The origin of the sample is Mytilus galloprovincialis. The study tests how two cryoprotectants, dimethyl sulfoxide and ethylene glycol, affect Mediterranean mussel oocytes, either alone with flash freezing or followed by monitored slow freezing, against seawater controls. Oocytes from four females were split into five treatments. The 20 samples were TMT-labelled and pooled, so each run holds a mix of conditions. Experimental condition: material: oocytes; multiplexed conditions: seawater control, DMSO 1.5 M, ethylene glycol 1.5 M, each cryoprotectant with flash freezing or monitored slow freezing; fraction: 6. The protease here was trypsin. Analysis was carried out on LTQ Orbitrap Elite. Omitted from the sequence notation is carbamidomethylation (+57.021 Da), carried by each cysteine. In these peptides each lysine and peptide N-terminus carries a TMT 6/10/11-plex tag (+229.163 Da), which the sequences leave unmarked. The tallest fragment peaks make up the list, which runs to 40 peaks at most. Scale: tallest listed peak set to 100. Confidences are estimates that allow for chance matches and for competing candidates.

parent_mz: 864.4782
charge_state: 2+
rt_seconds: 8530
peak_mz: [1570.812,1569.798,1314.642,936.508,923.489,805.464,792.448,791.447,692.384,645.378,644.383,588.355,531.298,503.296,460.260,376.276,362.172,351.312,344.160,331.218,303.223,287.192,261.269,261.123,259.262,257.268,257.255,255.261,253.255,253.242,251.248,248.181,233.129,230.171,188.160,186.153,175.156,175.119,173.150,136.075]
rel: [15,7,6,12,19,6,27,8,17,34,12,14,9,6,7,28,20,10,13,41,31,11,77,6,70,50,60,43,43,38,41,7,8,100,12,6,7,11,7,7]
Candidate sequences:
* TEAIFVATYGGLTR (90%)
Theoretical neutral mass: 1726.9457 Da
Precursor mass error: -2.2 ppm
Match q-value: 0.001
Residues whose order the peaks leave open: V6-Y9, G10-T13
Peak identities:
y1	175.119
y5	503.296
b1	331.218
b2	460.260
b3	531.298
b4	644.383
b5	791.447
a1	303.223
immonium Y	136.075
whole tag	230.171